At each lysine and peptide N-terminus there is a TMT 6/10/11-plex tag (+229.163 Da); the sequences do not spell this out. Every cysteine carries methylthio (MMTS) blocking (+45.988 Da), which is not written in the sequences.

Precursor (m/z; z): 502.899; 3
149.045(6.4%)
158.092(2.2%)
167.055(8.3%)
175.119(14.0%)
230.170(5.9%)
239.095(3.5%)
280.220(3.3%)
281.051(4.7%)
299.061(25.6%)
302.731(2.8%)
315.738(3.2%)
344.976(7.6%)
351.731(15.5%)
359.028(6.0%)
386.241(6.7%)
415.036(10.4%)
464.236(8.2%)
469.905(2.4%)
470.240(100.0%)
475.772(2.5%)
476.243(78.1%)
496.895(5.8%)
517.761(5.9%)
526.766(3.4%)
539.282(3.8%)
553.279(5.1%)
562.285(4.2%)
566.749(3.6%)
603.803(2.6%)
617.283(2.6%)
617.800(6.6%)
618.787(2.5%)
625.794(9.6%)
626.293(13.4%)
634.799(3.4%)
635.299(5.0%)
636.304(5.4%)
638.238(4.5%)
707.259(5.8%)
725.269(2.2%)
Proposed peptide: KDS[Phospho]CNAER
Est. probability: 99%
Elemental formula: C51[13C]8H102N15[15N]2O22PS2
Calculated mass: 1505.6773 Da
Intensity explained: 44%
Backbone bonds with an ion: 4 of 7
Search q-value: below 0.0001
Protein match: Rab-3A-interacting protein (Rab3ip, Q68EF0)
Protein positions: 109-116
Species: Mus musculus
Observed mass: 1505.675 Da
Residues whose order the peaks leave open: K1-D2, C4-N5, A6-E7
Fragment matches:
p-H3PO4^3: 470.240
b2^2: 351.731
y1: 175.119
b3-H3PO4^2: 386.241
b7-H3PO4^2: 617.800
b5-H3PO4^2: 517.761
intact tag: 230.170
p-H2O^3: 496.895
y6-H3PO4: 707.259
b6-H3PO4^2: 553.279
y5: 638.238
b5^2: 566.749
y1-NH3: 158.092

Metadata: Organism(s): Mus musculus. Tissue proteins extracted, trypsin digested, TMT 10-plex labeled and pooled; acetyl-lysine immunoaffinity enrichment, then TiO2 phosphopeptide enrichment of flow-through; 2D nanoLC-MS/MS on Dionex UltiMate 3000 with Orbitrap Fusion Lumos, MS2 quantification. Conditions of this sample: strain: C57BL/6J; material: quadriceps muscle; extract: TiO2 phosphopeptide enrichment (acetyl-lysine flow-through); sex: female; mixed groups: young, aged, aged + Corylin, pooled reference. Cleavage enzyme: trypsin. Data acquired on Orbitrap Fusion Lumos.